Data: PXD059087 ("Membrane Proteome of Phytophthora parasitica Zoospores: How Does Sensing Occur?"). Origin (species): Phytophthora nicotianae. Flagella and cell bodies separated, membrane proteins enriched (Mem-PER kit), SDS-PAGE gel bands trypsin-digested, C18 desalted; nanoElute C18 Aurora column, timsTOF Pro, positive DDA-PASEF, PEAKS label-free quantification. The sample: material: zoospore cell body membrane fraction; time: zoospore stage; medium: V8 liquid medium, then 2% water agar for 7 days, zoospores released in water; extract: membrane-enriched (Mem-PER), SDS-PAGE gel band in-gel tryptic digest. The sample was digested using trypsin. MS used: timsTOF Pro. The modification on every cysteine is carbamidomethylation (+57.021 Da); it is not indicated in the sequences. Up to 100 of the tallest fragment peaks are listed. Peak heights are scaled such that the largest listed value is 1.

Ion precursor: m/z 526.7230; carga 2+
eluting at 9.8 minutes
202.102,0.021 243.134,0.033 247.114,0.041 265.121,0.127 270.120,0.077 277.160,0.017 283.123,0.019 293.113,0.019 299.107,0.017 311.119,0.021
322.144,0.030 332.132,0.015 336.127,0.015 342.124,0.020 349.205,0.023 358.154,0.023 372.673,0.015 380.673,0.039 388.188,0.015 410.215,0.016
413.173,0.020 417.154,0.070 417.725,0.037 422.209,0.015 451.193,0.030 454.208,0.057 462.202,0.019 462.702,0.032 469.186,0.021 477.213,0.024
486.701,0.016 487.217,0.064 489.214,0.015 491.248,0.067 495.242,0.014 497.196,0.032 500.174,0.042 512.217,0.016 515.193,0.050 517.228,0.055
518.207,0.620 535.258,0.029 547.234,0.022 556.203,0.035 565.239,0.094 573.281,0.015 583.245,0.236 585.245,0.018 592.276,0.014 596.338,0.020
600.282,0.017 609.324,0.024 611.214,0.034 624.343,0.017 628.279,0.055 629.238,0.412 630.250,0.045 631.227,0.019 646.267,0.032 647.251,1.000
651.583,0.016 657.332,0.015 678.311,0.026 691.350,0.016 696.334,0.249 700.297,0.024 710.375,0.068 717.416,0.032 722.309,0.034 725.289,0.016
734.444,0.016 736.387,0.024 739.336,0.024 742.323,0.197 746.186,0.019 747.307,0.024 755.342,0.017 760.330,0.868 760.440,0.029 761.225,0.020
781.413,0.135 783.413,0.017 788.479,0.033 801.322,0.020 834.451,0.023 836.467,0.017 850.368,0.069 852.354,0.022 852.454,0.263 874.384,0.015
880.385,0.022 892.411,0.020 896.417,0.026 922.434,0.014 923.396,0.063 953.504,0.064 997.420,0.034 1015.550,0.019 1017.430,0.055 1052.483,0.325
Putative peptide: EYLETM(ox)HN
Confidence: 0.99
Formula: C44H65N11O17S; Theoretical neutral mass: 1051.4281 Da; Matched intensity: 60%; Cleavages seen: 6 of 7; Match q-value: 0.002; Residues the ladder does not order: H7-N8
Peaks accounted for: y2 270.120 | y3 417.154 | y4 518.207 | y5 647.251 | y6 760.330 | y6++ 380.673 | y7 923.396 | y7++ 462.202 | b2 293.113 | y4-CH4SO 454.208 | y5-CH4SO 583.245 | y5-H2O 629.238 | y6-CH4SO 696.334 | y6-H2O 742.323 | b3-H2O 388.188 | b4-H2O 517.228 | a2 265.121 | internal-LE 243.134 | internal-ETM(ox)H 515.193